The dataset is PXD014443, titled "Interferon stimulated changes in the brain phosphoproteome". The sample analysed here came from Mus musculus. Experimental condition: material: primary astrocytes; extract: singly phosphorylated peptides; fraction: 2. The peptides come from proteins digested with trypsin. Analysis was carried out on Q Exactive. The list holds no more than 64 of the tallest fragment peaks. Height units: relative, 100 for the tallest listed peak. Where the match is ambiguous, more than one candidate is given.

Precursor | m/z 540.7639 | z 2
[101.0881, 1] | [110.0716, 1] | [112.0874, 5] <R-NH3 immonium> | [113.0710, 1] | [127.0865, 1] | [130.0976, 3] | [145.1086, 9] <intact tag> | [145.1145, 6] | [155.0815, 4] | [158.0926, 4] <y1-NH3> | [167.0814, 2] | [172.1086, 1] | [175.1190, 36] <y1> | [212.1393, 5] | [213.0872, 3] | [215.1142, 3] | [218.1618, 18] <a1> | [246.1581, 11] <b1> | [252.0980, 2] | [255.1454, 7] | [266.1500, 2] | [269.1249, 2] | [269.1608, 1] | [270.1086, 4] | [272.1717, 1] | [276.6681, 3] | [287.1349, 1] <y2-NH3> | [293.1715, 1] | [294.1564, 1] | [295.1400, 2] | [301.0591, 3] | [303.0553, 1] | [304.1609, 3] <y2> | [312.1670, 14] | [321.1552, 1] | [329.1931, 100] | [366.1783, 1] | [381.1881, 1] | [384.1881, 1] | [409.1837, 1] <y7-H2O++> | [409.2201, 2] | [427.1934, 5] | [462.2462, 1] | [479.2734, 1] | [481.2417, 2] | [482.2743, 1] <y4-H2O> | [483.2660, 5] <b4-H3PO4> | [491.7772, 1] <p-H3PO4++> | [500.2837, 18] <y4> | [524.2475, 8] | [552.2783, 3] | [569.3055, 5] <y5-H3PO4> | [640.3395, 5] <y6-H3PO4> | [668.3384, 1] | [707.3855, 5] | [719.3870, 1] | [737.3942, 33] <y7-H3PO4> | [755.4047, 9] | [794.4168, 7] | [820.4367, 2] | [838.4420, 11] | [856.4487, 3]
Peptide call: (itraq4)-TPAS(ph)PVER
Assignment confidence: very high, 99%
Elemental formula: C40[13C]3H74N12[15N]O17P
Calculated monoisotopic mass: 1079.5134 Da
Error: -0.2 ppm
Backbone bonds with an ion: 4 of 7
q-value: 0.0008
Source protein: Rho GTPase-activating protein 33 (Arhgap33, Q80YF9)
Position in protein: 591-598
Species: Mus musculus
Observed mass: 1079.513 Da